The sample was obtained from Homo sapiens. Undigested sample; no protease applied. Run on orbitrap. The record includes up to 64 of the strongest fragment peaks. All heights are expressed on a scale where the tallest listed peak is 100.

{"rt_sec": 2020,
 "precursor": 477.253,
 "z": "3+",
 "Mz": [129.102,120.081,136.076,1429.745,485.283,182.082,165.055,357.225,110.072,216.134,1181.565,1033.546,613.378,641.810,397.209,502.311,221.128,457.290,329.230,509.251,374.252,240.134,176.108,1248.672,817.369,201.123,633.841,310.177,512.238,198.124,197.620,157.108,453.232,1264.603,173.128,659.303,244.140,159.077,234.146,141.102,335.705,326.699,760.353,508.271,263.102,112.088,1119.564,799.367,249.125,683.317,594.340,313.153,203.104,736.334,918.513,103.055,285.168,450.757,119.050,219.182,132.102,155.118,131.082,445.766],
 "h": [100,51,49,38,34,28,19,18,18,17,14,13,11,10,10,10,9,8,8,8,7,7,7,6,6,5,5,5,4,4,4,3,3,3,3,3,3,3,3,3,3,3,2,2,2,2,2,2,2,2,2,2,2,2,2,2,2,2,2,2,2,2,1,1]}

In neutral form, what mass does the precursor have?
The expression (m/z − 1.00728) × 3 evaluates to 1428.737 Da.

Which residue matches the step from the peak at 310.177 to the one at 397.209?
The step is 87.032; serine (S) has residue mass 87.032 and matches it.

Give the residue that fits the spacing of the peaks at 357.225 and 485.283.
The difference is 128.058, which corresponds to glutamine (Q), residue mass 128.059.

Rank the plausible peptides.
RSLQKGTFDSKY (99%)

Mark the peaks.
112.09: immonium R-NH3, 120.08: immonium F, 131.08: int GT-CO, 136.08: immonium Y, 159.08: int GT, 173.13: int SL-CO, 182.08: y1, 198.12: int SK-H2O, 201.12: int SL, 216.13: int SK, 221.13: int TF-CO, 244.14: b2, 249.13: int TF, 263.10: int FD, 310.18: y2, 326.70: b6-H2O++, 329.23: a3, 335.71: b6++, 357.23: b3, 397.21: y3, 450.76: b8-H2O++, 457.29: a4, 485.28: b4, 508.27: b9-H2O++, 512.24: y4, 613.38: b5, 659.30: y5, 760.35: y6, 799.37: y7-H2O, 817.37: y7, 918.51: b8, 1033.55: b9, 1248.67: b11, 1429.75: p

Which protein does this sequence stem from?
Ribosome production factor 1 (RPF1, Q9H9Y2), residues 317 to 328.

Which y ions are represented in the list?
y1, y2, y3, y4, y5, y6 and y7.

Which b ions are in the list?
b2, b3, b4, b5, b6, b8, b9 and b11.

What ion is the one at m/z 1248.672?
The signal at m/z 1248.672 corresponds to b11, namely the first 11 residues (RSLQKGTFDSK), charge 1+.